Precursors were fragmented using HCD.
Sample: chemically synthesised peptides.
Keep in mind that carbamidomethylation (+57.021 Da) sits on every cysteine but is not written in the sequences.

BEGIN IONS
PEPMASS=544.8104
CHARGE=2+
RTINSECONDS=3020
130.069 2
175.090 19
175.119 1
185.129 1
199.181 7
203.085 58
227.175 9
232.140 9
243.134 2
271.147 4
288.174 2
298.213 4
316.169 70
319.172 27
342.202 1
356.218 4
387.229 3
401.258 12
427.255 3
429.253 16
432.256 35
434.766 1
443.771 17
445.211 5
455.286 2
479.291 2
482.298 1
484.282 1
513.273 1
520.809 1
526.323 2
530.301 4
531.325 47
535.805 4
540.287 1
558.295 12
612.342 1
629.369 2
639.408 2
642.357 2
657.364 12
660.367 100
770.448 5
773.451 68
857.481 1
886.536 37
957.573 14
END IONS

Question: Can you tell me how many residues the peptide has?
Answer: Length: 10 residues.

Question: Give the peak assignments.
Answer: 660.37 [y_6]; 316.17 [b_3]; 773.45 [y_7]; 203.09 [b_2]; 531.33 [y_5]; 886.54 [y_8]; 432.26 [y_4]; 319.17 [y_3]; 175.09 [a_2]; 443.77 [y_8++]; 429.25 [b_4]; 957.57 [y_9]; 558.30 [b_5]; 657.36 [b_6]; 401.26 [a_4]; 227.18 [internal LL]; 232.14 [y_2]; 199.18 [internal LL-CO]; 770.45 [b_7]; 356.22 [internal LLE]; 530.30 [a_5]; 535.81 [prec-H2O++]; 298.21 [internal ALL]; 427.26 [internal ALLE]; 387.23 [y_7++]; 642.36 [y_6-H2O]; 455.29 [internal LLEV]; 629.37 [a_6]; 479.29 [y_9++]; 243.13 [internal LE]; 288.17 [a_3]; 857.48 [b_8]; 185.13 [internal AL]; 342.20 [internal LEV]; 434.77 [y_8-H2O++]; 540.29 [b_5-H2O]; 175.12 [y_1]

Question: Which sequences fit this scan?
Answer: MALLEVLSGR, very strong

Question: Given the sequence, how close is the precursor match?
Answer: The computed m/z is 544.8103; the error is therefore +0.3 ppm.

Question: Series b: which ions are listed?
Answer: b2, b3, b4, b5, b6, b7 and b8.